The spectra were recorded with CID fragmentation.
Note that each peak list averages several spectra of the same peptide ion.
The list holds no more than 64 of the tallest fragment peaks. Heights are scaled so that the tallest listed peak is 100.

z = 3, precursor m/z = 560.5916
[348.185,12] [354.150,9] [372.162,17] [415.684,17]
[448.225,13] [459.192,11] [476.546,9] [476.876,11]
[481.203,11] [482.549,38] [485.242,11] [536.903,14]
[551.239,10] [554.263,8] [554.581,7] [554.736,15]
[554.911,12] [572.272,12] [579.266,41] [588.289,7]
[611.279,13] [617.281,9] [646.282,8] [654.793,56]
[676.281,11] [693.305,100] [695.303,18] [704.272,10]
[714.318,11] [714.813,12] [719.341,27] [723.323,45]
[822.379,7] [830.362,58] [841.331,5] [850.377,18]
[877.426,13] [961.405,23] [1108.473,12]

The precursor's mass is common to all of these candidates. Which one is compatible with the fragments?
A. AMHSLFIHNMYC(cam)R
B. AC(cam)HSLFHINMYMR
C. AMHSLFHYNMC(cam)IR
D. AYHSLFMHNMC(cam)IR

D

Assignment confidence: high, 99%
Ion assignments:
m/z 448.225: y3
m/z 579.266: y4
m/z 693.305: y5
m/z 830.362: y6
m/z 415.684: y6²⁺
m/z 961.405: y7
m/z 481.203: y7²⁺
m/z 1108.473: y8
m/z 554.736: y8²⁺
m/z 611.279: y9²⁺
m/z 654.793: y10²⁺
m/z 723.323: y11²⁺
m/z 482.549: y11³⁺
m/z 536.903: y12³⁺
m/z 372.162: b3
m/z 459.192: b4
m/z 572.272: b5
m/z 719.341: b6
m/z 850.377: b7
m/z 551.239: b9²⁺
m/z 676.281: y5-NH3
m/z 646.282: y10-NH3²⁺
m/z 714.318: y11-H2O²⁺
m/z 714.813: y11-NH3²⁺
m/z 354.150: b3-H2O
m/z 554.263: b5-H2O
m/z 822.379: a7
m/z 554.581: prec-H2O³⁺
m/z 554.911: prec-NH3³⁺
m/z 348.185: internal SLF
m/z 485.242: internal HSLF